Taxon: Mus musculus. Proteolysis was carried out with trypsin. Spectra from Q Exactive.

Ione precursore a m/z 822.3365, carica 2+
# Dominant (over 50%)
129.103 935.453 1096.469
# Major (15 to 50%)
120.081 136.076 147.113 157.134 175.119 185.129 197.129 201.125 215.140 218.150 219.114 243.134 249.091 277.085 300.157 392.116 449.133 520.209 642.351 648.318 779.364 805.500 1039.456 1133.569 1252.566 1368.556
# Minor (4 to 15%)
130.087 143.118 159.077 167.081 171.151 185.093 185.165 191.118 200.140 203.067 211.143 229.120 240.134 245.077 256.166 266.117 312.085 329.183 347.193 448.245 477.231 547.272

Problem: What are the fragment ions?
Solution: [(147.11, "y1 +K"), (218.15, "y2 +A"), (347.19, "y3 +E"), (547.27, "y5 +AE"), (648.32, "y6 +T"), (1039.46, "y9 +C(+45.99)LE"), (1096.47, "y10 +G"), (1252.57, "y12 +GV"), (277.09, "b2 +M(+15.99)E"), (392.12, "b3 +D"), (449.13, "b4 +G"), (129.10, "y1-H2O"), (130.09, "y1-NH3"), (200.14, "y2-H2O"), (201.13, "y2-NH3"), (329.18, "y3-H2O"), (249.09, "a2")]

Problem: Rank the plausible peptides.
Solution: M(+15.99)EDGVGC(+45.99)LETAEEAK [99%]

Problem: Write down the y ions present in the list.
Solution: y1, y2, y3, y5, y6, y9, y10 and y12.

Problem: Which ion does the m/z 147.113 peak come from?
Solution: At m/z 147.113: y1, corresponding to the last residue (K), charge 1+.